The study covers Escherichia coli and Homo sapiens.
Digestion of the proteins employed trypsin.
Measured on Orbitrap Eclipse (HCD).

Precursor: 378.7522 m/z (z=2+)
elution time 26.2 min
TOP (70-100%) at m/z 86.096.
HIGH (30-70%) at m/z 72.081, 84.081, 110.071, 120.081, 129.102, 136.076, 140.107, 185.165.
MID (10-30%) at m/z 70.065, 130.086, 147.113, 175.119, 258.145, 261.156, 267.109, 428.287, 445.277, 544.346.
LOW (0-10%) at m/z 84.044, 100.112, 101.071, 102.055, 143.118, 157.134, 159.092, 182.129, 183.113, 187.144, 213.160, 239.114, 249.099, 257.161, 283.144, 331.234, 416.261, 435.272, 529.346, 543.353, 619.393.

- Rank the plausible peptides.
  LVVK[+56.0262]GGK - good

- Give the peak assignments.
  imm V at 72.081, imm K-NH3 at 84.081, imm L/I at 86.096, y1-H2O at 129.102, y1-NH3 at 130.086, y1 at 147.113, a2 at 185.165, b2 at 213.160, y3 at 261.156, y4 at 445.277, y5 at 544.346

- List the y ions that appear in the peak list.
  y1, y3, y4 and y5.

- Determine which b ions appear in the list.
  b2.

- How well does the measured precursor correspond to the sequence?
  With a calculated m/z of 378.7525, the error comes to -0.9 ppm.

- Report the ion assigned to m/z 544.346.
  m/z 544.346 is identified as y5, representing the last 5 residues (VKGGK), charge 1+.